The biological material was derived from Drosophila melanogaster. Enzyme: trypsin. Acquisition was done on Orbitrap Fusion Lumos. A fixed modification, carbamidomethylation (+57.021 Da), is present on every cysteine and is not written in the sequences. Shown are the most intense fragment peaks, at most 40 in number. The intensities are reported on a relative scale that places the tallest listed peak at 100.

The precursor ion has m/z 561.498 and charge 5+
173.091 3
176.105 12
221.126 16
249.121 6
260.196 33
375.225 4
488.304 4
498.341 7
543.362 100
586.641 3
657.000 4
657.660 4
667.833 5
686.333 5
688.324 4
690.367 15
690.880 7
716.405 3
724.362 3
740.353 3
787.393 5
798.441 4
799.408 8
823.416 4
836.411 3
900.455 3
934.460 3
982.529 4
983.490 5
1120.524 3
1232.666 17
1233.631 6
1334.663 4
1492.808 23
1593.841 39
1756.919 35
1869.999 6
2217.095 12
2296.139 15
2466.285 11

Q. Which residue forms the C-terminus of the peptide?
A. Lysine, K.

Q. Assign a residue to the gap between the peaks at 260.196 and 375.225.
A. Taking the difference yields 115.029, in agreement with aspartate (D), residue mass 115.027.

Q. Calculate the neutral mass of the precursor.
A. It comes to 2802.454 Da, via (m/z − 1.00728) × 5.

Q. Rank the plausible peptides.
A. FTAEEKEVLYTLFHLHEEVIDIK [confident, 99%]

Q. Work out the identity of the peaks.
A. int(TA) = 173.091; a2 = 221.126; b2 = 249.121; y2 = 260.196; y3 = 375.225; y4 = 488.304; b6-H2O = 688.324; y11++ = 690.367; y6 = 716.405; b8 = 934.460; y8 = 982.529; y10 = 1232.666; y20-H2O++ = 1233.631; y12 = 1492.808; y13 = 1593.841; y14 = 1756.919; y15 = 1869.999; b18 = 2217.095; y20-H2O = 2466.285

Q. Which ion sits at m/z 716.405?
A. m/z 716.405, ion y6, the last 6 residues (EVIDIK), charge 1+.